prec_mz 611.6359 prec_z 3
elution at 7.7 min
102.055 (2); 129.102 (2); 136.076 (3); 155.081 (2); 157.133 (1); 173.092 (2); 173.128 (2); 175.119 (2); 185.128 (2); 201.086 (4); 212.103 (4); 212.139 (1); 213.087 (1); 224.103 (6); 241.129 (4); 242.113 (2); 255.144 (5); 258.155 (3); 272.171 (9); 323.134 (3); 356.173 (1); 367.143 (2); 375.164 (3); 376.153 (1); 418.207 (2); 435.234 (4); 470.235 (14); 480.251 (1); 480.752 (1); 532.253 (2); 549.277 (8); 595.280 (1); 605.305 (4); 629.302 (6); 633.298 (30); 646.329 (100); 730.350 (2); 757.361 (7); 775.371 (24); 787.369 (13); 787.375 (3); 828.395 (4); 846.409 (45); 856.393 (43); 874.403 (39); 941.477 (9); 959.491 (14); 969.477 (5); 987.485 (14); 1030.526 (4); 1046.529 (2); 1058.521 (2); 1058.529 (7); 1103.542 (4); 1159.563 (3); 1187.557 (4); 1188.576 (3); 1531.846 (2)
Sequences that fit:
1) TRPDYPGSLAEPNYPR - near certain
PTMs: none
Precursor mass error: +0.3 ppm
Matched intensity: 92%
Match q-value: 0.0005
Neutral mass: 1831.886 Da
Order taken from the database: T1-R2, P3-D4
Marked peaks:
- 102.055: imm E
- 136.076: imm Y
- 155.081: internal-PG
- 157.133: internal-LA-CO
- 173.092: internal-AE-CO
- 175.119: y1
- 185.128: internal-LA
- 201.086: internal-AE
- 212.103: internal-PN
- 213.087: internal-PD
- 224.103: internal-PGS-H2O
- 241.129: b2-NH3
- 242.113: internal-PGS
- 255.144: y2-NH3
- 258.155: b2
- 272.171: y2
- 375.164: internal-PNY
- 418.207: y3-NH3
- 435.234: y3
- 470.235: b4
- 480.251: y8(2+)
- 480.752: y8(2+) iso1
- 532.253: y4-NH3
- 549.277: y4
- 605.305: a5
- 629.302: y5-NH3
- 633.298: b5
- 646.329: y5
- 730.350: b6
- 757.361: y6-H2O
- 775.371: y6
- 787.375: b7
- 828.395: y7-H2O
- 846.409: y7
- 856.393: b8-H2O
- 874.403: b8
- 941.477: y8-H2O
- 959.491: y8
- 969.477: b9-H2O
- 987.485: b9
- 1030.526: a10
- 1046.529: y9
- 1058.529: b10
- 1103.542: y10
- 1187.557: b11

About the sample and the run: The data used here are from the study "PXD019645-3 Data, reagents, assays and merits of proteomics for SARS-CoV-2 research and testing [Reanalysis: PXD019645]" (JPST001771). The sample: material: cells. Proteins were digested with trypsin. The instrument used was Orbitrap Fusion Lumos.